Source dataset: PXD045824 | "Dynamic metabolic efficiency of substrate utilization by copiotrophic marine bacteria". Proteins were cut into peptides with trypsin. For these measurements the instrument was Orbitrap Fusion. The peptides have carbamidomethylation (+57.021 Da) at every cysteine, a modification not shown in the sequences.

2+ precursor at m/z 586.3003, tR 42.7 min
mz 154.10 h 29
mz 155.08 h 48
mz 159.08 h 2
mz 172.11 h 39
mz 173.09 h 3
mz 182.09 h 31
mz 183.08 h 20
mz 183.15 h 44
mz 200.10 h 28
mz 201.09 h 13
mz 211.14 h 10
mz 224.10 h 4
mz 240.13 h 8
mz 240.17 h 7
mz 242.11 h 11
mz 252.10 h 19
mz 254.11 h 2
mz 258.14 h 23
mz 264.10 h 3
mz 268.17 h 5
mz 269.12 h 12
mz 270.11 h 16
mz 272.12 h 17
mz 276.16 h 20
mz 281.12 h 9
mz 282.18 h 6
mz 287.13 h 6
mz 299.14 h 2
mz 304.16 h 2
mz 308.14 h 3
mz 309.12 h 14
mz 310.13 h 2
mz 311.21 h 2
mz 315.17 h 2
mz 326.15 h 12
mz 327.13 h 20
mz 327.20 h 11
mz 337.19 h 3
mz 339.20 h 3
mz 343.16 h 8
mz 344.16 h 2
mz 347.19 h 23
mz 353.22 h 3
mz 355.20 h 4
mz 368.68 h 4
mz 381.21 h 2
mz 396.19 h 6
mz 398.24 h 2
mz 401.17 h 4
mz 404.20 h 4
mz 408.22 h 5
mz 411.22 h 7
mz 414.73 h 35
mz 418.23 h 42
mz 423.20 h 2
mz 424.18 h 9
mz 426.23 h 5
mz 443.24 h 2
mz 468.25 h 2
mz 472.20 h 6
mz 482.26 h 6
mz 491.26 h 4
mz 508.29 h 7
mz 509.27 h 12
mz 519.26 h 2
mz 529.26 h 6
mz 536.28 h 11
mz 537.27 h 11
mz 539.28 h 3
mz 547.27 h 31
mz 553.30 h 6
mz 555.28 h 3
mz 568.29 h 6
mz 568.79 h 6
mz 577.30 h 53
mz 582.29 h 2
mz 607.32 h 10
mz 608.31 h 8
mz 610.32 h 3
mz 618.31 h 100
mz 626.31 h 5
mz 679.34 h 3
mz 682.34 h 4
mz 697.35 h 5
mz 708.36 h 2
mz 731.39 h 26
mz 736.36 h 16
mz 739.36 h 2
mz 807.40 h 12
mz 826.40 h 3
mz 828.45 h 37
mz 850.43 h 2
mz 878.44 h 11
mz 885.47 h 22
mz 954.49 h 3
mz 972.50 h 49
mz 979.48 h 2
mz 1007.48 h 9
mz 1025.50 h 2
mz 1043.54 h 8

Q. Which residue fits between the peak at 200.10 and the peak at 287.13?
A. With a residue mass of 87.03, serine (S) matches the gap of 87.03.

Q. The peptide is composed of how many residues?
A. Residue count: 12.

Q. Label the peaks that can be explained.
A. y2 +EK (276.16), y3 +A (347.19), y4 +A (418.23), y5 +E (547.27), y6 +A (618.31), y7 +I (731.39), y8 +P (828.45), y8²⁺ (414.73), y9 +G (885.47), y9²⁺ (443.24), y10 +S (972.50), y11 +A (1043.54), b2 +QA (200.10), b3 +S (287.13), b4 +G (344.16), y2-H2O (258.14), y5-H2O (529.26), y10-H2O (954.49), b2-H2O (182.09), b2-NH3 (183.08), b3-H2O (269.12), b3-NH3 (270.11), b4-H2O (326.15), b4-NH3 (327.13), b5-H2O (423.20), b5-NH3 (424.18), b6-H2O (536.28), b6-NH3 (537.27), b7-H2O (607.32), b7-NH3 (608.31), b8-H2O (736.36), b9-H2O (807.40), b10-H2O (878.44), b11-H2O (1007.48), a2 (172.11), precursor-H2O²⁺ (577.30), int. GP (155.08), int. AS (159.08), int. AE-CO (173.09), int. PI-CO (183.15), int. AE (201.09), int. PI (211.14), int. SGP-H2O (224.10), int. SGP (242.11), int. AEA-H2O (254.11), int. GPI (268.17), int. AEA (272.12), int. PIA (282.18), int. GPIA (339.20), int. AEAA (343.16), int. SGPI (355.20), int. EAAE (401.17), int. PIAE (411.22), int. PIAEA (482.26), int. PIAEAA (553.30)

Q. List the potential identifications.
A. QASGPIAEAAEK (near certain)

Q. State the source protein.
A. Small ribosomal subunit protein uS2 (rpsB, Q5LRZ4, Ruegeria pomeroyi), residues 77 to 88.